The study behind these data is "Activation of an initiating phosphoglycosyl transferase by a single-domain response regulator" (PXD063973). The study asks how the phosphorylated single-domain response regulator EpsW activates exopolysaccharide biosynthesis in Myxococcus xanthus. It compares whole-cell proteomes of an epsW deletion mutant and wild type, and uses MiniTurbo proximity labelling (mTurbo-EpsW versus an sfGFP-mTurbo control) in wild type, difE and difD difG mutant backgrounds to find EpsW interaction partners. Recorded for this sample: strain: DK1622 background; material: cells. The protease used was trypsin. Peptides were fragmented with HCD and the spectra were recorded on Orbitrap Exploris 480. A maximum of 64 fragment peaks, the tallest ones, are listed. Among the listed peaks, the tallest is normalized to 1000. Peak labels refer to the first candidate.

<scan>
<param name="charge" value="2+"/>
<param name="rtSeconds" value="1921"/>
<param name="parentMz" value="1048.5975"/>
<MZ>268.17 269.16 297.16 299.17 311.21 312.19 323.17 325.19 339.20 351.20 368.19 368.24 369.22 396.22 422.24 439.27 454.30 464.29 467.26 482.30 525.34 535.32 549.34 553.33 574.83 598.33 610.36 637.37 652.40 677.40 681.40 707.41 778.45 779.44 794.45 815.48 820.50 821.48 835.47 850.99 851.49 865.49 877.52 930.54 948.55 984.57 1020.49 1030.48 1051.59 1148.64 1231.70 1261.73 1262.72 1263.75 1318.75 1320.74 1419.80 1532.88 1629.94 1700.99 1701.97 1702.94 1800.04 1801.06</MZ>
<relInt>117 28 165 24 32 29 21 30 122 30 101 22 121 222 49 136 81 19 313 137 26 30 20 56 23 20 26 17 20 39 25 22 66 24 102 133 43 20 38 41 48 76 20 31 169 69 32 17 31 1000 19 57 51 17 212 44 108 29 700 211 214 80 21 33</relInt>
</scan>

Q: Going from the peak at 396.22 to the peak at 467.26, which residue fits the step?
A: With a residue mass of 71.04, alanine (A) matches the gap of 71.04.

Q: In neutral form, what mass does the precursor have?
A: That works out to 2095.180 Da: (m/z − 1.00728) × 2.

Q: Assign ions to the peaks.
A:
369.22,y3
598.33,y6
794.45,y8
865.49,y9
1051.59,y11
1148.64,y12
574.83,y12^2
1261.73,y13
1318.75,y14
1419.80,y15
1532.88,y16
1629.94,y17
815.48,y17^2
1700.99,y18
850.99,y18^2
1800.04,y19
984.57,y21^2
297.16,b4
396.22,b5
467.26,b6
677.40,b8
778.45,b9
835.47,b10
948.55,b11
1231.70,b14
930.54,b11-H2O
269.16,a4
439.27,a6
268.17,PAV internal
312.19,PLT internal
325.19,PVAG internal
339.20,APAV internal
482.30,PLTGI internal
549.34,PAVAPL internal
851.49,y18^2 13C

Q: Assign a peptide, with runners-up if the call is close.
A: GAPAVAPLTGIPSVAPVAGTPPR (prob. 0.99)